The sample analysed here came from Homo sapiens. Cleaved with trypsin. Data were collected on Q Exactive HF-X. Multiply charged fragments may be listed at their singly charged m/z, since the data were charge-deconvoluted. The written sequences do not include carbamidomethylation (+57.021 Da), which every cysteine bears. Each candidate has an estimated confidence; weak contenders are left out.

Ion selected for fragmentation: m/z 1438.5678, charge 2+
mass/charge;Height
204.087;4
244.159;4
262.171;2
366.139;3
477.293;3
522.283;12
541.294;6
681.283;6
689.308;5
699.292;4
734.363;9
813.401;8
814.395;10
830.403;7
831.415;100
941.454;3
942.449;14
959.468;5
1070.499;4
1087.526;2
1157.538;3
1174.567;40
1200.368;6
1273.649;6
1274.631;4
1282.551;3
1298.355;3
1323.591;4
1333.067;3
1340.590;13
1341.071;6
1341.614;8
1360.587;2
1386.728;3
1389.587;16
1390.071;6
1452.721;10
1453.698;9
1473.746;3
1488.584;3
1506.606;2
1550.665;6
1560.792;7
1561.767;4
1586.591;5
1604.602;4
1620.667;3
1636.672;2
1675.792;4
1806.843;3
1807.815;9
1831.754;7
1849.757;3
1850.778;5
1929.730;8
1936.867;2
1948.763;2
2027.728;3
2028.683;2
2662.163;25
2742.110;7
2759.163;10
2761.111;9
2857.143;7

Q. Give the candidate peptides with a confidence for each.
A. EK(+4.03)S(+79.97)S(+79.97)DDDEMDSSLVSQQPPDNQEK(+4.03)
Match probability: 0.99

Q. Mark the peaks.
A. 522.283 [y4] | 734.363 [y6 +PD] | 831.415 [y7 +P] | 959.468 [y8 +Q] | 1087.526 [y9 +Q] | 1174.567 [y10 +S] | 1273.649 [y11 +V] | 1386.728 [y12 +L] | 1473.746 [y13 +S] | 1560.792 [y14 +S] | 1675.792 [y15 +D] | 1806.843 [y16 +M] | 262.171 [b2 +EK(+4.03)] | 813.401 [y7-H2O] | 814.395 [y7-NH3] | 941.454 [y8-H2O] | 942.449 [y8-NH3] | 1070.499 [y9-NH3] | 1157.538 [y10-NH3] | 244.159 [b2-H2O] | 1298.355 [b10-H2O] | 1604.602 [b14-H3PO4] | 2027.728 [b17-H2O] | 2028.683 [b17-NH3] | 1389.587 [parent-H3PO4 2+] | 681.283 [int(PPDNQE)]